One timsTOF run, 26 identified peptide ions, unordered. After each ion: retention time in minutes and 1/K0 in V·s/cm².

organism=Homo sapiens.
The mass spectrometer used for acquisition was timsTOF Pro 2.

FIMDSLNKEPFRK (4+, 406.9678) RT 59.3 min; 1/K0 = 0.770
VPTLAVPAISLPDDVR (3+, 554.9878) RT 88.6 min; 1/K0 = 0.917
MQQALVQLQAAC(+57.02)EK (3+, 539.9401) RT 58.3 min; 1/K0 = 0.858
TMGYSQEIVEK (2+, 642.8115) RT 46.6 min; 1/K0 = 0.978
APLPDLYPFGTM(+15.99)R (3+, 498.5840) RT 80.2 min; 1/K0 = 0.821
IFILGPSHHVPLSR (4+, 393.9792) RT 58.5 min; 1/K0 = 0.771
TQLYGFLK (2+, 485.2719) RT 64.1 min; 1/K0 = 0.854
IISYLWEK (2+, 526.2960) RT 66.6 min; 1/K0 = 0.873
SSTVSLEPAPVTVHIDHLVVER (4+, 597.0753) RT 74.1 min; 1/K0 = 0.913
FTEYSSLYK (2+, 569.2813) RT 52.7 min; 1/K0 = 0.921
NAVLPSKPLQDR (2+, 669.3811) RT 40.8 min; 1/K0 = 0.977
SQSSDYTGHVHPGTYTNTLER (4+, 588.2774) RT 43.8 min; 1/K0 = 0.921
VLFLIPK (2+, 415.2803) RT 73.1 min; 1/K0 = 0.824
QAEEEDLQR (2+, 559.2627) RT 32.3 min; 1/K0 = 0.892
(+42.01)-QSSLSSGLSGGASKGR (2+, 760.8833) RT 48.4 min; 1/K0 = 1.052
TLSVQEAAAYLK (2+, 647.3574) RT 70.9 min; 1/K0 = 0.974
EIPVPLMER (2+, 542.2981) RT 69.0 min; 1/K0 = 0.887
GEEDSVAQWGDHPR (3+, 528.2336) RT 42.0 min; 1/K0 = 0.841
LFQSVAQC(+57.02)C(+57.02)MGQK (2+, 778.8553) RT 52.6 min; 1/K0 = 1.045
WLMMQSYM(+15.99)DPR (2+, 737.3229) RT 68.5 min; 1/K0 = 1.013
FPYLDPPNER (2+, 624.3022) RT 62.6 min; 1/K0 = 0.962
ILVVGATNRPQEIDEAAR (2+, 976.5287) RT 56.0 min; 1/K0 = 1.236
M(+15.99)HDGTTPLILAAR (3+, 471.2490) RT 52.7 min; 1/K0 = 0.824
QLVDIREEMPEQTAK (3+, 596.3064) RT 58.0 min; 1/K0 = 0.888
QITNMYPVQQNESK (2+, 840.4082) RT 49.7 min; 1/K0 = 1.075
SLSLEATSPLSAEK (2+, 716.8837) RT 62.9 min; 1/K0 = 1.018